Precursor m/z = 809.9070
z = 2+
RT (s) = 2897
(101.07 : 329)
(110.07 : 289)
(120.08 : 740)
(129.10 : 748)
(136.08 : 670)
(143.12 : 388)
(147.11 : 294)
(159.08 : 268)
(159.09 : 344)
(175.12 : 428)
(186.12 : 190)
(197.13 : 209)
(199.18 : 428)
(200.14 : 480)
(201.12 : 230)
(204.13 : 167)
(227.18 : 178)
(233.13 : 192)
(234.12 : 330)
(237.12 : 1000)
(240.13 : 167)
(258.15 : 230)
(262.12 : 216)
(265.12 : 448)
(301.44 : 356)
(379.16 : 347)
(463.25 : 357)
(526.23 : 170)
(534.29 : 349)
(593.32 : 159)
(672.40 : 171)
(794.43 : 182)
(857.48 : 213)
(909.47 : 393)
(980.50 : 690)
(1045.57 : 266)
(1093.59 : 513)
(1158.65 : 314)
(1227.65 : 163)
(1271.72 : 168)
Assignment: TYNFLADFLASTQK (0.99)
Modifications: none; Formula: C75H111N17O23; Theoretical neutral mass: 1617.8039 Da
Labelled peaks: y1 (147.11), y4 (463.25), y5 (534.29), y7 (794.43), y8 (909.47), y9 (980.50), y10 (1093.59), b2 (265.12), b3 (379.16), b4 (526.23), y1-H2O (129.10), y2-NH3 (258.15), a2 (237.12), int AS (159.08), int NF-CO (234.12), int NF (262.12), immonium Q (101.07), immonium F (120.08), immonium Y (136.08)
Further peaks fit a co-eluting peptide: LLQYADALEHLLSTGQGVVLER (3+, m/z 809.11): y1 (175.12), b2 (227.18), y6 (672.40), y8 (857.48), y10 (1045.57), y11 (1158.65)

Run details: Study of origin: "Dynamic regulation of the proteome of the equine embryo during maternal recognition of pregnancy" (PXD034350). This sample is of Equus caballus origin. Experimental condition: material: embryo (conceptus). Protease for the digest: trypsin. Instrument used: Q Exactive HF. Fragmentation used: HCD.